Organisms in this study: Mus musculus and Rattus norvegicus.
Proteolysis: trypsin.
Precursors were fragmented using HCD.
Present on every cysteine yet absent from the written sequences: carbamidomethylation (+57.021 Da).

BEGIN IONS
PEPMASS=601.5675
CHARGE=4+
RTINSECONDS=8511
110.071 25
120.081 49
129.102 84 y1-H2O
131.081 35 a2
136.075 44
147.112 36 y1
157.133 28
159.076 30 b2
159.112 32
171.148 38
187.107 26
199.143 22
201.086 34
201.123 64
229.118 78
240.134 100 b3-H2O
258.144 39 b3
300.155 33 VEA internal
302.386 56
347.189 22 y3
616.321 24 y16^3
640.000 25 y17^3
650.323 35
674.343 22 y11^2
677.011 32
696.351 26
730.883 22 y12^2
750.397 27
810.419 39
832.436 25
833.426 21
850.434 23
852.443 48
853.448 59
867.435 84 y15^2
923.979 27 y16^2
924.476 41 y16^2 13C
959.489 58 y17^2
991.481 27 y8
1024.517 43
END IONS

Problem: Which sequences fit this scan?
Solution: ASVVEALDSALKDICDQIKAEK 0.99

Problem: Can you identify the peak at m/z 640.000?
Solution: Assignment for m/z 640.000: y17^3, i.e. the last 17 residues (ALDSALKDICDQIKAEK), charge 3+.

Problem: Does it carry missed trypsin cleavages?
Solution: Yes: after K12 and K19 (2 in all).